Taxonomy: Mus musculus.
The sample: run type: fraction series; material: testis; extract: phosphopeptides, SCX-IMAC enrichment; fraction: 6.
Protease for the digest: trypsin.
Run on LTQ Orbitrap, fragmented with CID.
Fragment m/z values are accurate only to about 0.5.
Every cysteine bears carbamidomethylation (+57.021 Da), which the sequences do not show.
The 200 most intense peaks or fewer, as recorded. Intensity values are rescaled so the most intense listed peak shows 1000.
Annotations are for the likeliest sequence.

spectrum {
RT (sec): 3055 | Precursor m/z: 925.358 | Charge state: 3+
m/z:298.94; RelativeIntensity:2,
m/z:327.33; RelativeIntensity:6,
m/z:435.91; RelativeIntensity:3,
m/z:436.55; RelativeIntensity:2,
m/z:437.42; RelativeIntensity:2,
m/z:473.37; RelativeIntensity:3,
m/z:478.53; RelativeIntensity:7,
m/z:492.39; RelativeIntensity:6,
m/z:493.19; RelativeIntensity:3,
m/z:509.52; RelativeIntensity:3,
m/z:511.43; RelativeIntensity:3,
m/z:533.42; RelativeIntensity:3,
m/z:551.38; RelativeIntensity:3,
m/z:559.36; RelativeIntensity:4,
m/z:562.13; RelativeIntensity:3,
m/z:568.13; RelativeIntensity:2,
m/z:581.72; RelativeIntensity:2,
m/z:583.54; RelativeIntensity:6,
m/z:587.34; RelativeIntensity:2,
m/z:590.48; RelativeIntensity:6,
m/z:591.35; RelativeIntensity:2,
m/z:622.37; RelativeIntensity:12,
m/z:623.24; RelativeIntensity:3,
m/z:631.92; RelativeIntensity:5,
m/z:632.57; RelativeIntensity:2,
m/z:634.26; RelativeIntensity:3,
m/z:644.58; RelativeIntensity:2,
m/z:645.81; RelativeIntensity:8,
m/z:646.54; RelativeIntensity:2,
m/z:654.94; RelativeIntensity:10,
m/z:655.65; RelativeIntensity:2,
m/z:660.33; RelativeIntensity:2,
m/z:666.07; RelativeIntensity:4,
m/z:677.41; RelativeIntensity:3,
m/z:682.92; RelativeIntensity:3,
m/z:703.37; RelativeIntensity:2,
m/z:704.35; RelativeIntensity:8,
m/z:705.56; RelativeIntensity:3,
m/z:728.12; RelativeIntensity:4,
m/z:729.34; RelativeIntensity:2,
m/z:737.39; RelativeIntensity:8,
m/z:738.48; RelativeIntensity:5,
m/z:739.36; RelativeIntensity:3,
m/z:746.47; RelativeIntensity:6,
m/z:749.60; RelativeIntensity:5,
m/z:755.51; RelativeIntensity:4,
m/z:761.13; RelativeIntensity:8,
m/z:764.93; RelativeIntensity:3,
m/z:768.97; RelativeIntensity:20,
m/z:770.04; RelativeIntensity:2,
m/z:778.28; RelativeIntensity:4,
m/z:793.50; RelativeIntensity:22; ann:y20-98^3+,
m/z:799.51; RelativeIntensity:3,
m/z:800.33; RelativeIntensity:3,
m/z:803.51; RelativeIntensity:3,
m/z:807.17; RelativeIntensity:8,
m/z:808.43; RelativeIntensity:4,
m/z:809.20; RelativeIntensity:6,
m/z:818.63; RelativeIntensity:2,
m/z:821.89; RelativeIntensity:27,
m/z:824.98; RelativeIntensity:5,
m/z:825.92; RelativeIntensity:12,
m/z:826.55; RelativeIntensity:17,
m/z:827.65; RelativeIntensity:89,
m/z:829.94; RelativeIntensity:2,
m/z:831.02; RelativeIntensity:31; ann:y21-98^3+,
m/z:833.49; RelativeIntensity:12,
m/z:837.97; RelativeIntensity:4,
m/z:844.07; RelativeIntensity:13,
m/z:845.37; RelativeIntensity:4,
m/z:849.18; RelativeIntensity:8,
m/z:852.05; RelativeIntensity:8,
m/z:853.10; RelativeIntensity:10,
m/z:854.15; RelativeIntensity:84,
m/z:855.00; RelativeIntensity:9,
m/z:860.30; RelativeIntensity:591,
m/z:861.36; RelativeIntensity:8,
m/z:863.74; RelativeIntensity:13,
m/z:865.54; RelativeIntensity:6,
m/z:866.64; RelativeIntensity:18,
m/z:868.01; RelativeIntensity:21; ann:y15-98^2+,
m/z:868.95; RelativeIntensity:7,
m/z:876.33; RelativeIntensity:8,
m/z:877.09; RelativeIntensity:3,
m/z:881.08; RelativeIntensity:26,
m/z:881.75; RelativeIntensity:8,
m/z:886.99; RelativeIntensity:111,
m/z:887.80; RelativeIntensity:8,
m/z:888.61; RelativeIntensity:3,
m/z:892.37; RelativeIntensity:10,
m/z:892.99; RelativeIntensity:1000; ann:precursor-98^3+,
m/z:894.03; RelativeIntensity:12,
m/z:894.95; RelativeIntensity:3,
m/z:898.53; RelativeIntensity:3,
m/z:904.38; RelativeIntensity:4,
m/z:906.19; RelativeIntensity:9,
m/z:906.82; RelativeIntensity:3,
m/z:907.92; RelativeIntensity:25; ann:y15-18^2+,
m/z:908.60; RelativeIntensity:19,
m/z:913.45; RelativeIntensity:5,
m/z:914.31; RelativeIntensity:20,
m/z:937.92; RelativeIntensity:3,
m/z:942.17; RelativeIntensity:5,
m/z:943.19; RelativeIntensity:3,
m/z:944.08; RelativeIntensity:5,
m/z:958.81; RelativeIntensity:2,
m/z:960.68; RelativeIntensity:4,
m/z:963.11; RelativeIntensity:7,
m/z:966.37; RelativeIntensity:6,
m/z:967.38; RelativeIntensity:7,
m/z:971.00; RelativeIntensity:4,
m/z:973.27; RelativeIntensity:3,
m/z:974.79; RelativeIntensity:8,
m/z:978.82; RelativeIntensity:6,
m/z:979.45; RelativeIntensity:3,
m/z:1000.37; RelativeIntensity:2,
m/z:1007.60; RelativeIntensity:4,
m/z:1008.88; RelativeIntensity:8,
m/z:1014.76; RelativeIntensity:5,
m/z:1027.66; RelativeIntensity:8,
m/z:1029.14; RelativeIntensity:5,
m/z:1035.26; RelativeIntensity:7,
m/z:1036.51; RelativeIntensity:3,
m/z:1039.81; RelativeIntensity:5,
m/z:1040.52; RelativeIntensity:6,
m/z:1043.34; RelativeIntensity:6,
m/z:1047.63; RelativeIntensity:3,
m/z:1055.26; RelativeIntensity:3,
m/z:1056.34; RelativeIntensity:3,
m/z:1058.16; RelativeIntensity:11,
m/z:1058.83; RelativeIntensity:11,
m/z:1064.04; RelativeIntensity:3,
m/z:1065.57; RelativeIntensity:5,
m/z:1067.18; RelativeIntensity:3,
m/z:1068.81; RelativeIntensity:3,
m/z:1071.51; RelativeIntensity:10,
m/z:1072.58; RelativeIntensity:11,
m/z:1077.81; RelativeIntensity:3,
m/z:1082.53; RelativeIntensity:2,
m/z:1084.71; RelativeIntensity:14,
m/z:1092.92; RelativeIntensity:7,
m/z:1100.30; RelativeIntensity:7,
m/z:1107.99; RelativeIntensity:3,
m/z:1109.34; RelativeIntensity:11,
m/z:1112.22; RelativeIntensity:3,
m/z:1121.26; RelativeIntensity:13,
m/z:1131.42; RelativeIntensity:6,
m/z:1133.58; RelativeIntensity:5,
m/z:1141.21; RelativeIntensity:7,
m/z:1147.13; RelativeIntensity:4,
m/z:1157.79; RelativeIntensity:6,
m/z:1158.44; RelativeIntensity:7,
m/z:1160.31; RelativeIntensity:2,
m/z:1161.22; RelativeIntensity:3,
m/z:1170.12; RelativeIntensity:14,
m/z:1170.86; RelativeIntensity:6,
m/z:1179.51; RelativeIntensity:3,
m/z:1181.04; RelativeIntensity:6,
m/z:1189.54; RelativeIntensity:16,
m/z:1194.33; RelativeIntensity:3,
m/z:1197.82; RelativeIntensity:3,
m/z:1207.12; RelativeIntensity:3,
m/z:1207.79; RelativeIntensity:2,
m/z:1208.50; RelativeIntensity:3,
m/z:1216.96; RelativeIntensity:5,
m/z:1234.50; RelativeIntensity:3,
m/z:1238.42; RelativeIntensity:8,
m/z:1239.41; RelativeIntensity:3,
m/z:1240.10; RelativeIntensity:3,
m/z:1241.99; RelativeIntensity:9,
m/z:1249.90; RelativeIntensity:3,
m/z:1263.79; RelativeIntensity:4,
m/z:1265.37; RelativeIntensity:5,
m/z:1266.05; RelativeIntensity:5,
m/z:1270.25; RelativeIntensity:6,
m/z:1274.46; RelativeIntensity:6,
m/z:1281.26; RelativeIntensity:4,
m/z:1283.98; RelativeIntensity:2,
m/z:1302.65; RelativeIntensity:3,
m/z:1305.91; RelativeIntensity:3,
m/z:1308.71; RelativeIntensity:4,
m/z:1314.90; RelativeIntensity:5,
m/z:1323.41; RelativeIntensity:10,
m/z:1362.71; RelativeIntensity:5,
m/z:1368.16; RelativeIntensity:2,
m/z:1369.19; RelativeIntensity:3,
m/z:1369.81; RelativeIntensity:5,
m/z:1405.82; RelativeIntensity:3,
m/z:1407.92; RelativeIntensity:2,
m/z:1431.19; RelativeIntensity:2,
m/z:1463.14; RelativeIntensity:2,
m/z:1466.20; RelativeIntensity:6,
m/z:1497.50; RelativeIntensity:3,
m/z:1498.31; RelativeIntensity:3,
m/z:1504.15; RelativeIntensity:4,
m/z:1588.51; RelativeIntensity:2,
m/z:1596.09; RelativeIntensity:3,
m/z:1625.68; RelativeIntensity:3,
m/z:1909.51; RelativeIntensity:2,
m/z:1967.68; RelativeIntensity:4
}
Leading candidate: GQLHGS[Phospho]S[Phospho]DES[Phospho]EVENEAKDIFSQK [low]; alternatively GQLHGS[Phospho]SDES[Phospho]EVENEAKDIFS[Phospho]QK [very low]; alternatively GQLHGS[Phospho]S[Phospho]DESEVENEAKDIFS[Phospho]QK [very low]; alternatively GQLHGSS[Phospho]DES[Phospho]EVENEAKDIFS[Phospho]QK [very low]
Too few site-determining ions to place the modification firmly.